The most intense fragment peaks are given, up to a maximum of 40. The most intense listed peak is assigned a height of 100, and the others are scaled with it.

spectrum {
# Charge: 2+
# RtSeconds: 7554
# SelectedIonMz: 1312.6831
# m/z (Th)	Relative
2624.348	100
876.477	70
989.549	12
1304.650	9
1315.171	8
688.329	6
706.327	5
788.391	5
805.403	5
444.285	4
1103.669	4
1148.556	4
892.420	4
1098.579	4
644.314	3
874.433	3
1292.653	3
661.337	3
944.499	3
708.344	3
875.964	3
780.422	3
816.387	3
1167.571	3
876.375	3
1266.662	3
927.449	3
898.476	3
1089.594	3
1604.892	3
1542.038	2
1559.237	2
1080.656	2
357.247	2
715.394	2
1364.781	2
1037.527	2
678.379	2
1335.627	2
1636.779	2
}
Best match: ESVNYLVSQQNM[Oxidation]LLIPTSFSPLK - very likely
PTMs: oxidation on M12 | Mass error: -1.9 ppm | Bond coverage: 10 of 22 | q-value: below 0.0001 | Protein: Protein NipSnap homolog 3A (NIPSNAP3A, Q9UFN0) | Protein positions: 225-247 | Protein's organism: Homo sapiens | Neutral mass: 2623.352 Da
Ions assigned:
- y3, 357.247
- y4, 444.285
- y6, 678.379
- y8, 876.477
- y9, 989.549
- y14, 1604.892
- b6, 706.327
- b7, 805.403
- b8, 892.420
- b10, 1148.556
- y19-NH3 2+, 1089.594
- b6-H2O, 688.329
- b7-NH3, 788.391
- b8-H2O, 874.433
- p, 2624.348

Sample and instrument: The sample comes from Homo sapiens. Sample conditions: material: esophageal biopsy. Peptides were produced with trypsin as the protease. Data were collected on timsTOF Pro 2.